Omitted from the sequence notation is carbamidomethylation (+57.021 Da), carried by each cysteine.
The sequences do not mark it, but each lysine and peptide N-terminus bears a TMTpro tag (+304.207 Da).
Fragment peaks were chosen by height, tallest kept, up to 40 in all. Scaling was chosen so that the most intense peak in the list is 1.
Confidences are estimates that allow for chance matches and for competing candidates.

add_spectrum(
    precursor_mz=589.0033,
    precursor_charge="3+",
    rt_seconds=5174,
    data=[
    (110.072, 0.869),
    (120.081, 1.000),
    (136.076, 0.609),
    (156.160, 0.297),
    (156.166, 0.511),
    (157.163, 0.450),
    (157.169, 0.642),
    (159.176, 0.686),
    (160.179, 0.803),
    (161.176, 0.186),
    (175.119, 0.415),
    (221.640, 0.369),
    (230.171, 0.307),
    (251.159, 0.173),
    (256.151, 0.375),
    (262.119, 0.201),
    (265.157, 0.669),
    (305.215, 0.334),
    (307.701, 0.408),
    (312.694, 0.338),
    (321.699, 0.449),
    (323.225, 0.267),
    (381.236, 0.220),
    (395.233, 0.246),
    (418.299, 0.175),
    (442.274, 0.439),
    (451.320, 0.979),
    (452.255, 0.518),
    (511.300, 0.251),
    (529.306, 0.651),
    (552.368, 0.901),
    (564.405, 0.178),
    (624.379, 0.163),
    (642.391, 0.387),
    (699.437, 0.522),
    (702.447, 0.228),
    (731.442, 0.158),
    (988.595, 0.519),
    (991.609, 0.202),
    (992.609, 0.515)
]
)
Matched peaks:
y1: 451.32
y2: 552.37
y3: 699.44
b1: 442.27
b1++: 221.64
b2: 529.31
b2++: 265.16
b3: 642.39
b3++: 321.70
b4++: 395.23
b5++: 452.26
b2-H2O: 511.30
b2-H2O++: 256.15
b3-H2O: 624.38
b3-H2O++: 312.69
int FN: 262.12
immonium H: 110.07
immonium F: 120.08
immonium Y: 136.08
cleaved tag: 305.22
Peptide call: HSLFNYFTK
Certainty: confident
Next best: none
PTMs: only the fixed ones; Formula: C72[13C]14H127N15[15N]4O20; Precursor error: +1.4 ppm; Backbone bonds with an ion: 8 of 8; Species: Homo sapiens; Measured neutral mass: 1763.988 Da; Order taken from the database: none

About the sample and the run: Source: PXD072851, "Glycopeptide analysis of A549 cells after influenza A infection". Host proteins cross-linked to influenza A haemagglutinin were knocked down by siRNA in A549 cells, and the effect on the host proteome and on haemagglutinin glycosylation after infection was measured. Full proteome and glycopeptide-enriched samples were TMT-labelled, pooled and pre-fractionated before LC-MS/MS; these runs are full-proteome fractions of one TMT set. Cleavage enzyme: trypsin. Fragmentation was done with HCD.